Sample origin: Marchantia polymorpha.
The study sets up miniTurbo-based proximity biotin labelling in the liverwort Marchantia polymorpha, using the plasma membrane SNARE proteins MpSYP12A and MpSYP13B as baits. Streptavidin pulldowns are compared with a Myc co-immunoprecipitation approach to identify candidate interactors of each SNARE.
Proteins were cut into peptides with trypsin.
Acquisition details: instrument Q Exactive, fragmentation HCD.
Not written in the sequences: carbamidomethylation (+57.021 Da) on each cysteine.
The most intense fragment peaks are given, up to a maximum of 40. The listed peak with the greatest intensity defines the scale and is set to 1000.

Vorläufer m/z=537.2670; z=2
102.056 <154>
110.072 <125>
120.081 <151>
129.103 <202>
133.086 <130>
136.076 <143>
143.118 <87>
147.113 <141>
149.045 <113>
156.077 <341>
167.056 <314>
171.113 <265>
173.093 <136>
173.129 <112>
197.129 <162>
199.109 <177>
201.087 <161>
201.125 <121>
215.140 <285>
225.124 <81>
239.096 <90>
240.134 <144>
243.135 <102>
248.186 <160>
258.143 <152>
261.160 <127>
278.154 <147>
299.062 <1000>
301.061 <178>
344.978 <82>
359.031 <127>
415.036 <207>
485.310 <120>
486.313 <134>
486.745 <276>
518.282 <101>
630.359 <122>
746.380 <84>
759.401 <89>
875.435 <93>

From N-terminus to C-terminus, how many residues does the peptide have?
Number of residues: 9.

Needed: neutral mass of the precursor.
Neutral mass: 1072.519 Da; formula: (m/z − 1.00728) × 2.

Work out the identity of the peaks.
imm E = 102.06 | imm H = 110.07 | imm Y = 136.08 | y1 = 156.08 | a2 = 171.11 | b2 = 199.11 | y8++ = 486.75 | y4 = 518.28 | y6 = 746.38 | y7 = 875.44

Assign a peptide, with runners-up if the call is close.
TPEDIYKAH
Est. probability: 99%

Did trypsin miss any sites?
The missed-cleavage count is 1, with no cut after K7.

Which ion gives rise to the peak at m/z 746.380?
The peak at m/z 746.380 is assigned to y6, which represents the last 6 residues (DIYKAH), charge 1+.